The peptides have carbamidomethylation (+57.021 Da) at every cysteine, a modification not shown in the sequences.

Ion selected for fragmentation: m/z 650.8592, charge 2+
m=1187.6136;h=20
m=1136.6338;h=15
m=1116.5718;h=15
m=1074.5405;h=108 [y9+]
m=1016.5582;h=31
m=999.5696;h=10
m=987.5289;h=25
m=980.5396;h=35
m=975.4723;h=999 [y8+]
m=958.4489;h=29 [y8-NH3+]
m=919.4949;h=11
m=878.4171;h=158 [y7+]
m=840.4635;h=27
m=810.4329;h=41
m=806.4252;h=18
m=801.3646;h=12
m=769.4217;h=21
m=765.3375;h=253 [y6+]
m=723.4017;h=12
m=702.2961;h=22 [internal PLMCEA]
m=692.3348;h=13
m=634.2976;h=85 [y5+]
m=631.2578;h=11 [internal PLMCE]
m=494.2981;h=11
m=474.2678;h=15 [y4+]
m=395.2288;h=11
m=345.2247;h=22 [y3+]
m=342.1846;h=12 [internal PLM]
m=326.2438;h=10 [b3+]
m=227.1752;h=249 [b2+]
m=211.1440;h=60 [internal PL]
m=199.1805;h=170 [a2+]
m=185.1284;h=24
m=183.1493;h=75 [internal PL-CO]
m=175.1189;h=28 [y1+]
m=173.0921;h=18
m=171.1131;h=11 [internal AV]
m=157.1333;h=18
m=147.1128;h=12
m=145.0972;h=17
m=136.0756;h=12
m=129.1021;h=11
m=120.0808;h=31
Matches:
1) LLVPLMCEAVR - 0.99
Modifications: only the fixed ones | Molecular formula: C57H101N15O15S2 | Matched intensity: 83% | Bond coverage: 8 of 10 | Precursor neutral mass: 1299.704 Da
Looks chimeric with: TAFGLSASGLFTK, charge 2, m/z 650.35; its peaks: y1+ at 147.1128, b2+ at 173.0921, y3+ at 395.2288, y7+ at 723.4017, y8+ at 810.4329, y10+ at 980.5396

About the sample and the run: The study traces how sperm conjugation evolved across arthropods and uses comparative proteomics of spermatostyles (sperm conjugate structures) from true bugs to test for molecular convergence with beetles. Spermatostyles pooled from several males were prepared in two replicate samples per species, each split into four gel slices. Spermatostyles microdissected from seminal vesicles, sperm removed, solubilised in Laemmli buffer, separated by SDS-PAGE into 4 slices, in-gel trypsin digestion; nanoLC C18 90 min gradient on Orbitrap Fusion Lumos, data-dependent top-20 CID MS/MS. Experimental condition: organism: Cuerna striata; material: spermatostyles (pooled from several males); extract: SDS-PAGE gel slice, in-gel tryptic digest; fraction: gel slice 3. Digestion protease: trypsin. Instrument | Orbitrap Fusion Lumos.